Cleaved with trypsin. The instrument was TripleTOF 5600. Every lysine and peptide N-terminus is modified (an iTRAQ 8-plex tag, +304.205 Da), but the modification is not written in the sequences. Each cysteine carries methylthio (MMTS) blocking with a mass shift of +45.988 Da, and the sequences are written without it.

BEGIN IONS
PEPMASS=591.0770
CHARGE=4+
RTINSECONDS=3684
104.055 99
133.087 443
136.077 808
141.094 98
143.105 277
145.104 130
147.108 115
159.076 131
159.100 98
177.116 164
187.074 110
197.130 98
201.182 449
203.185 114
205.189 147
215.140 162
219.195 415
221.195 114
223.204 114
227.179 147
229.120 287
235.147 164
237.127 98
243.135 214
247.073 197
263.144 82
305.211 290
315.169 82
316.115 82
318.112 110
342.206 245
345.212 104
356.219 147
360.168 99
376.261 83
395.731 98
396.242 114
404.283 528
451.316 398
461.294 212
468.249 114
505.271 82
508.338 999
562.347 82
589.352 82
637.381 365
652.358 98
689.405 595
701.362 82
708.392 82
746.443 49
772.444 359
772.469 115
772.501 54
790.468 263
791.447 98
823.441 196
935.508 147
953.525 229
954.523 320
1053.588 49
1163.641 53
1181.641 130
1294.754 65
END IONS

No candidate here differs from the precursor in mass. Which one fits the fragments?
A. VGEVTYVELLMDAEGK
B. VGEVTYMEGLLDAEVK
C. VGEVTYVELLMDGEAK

A; VGEVTYVELLMDAEGK. In terms of matched b and y ions, the counts are 10 for A, 6 for B and 8 for C.

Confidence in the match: near certain
Ion assignments: 104.055 is immonium M, 136.077 is immonium Y, 215.140 is EL-CO internal, 229.120 is EV internal, 243.135 is EL internal, 247.073 is MD internal, 305.211 is intact tag, 316.115 is DAE internal, 318.112 is MDA internal, 356.219 is ELL internal, 404.283 is b1+, 451.316 is y1+, 461.294 is b2+, 508.338 is y2+, 562.347 is a3+, 637.381 is y3+, 689.405 is b4+, 772.444 is b5-H2O+, 790.468 is b5+, 823.441 is y5+, 935.508 is b6-H2O+, 953.525 is b6+, 1163.641 is b8-H2O+, 1181.641 is b8+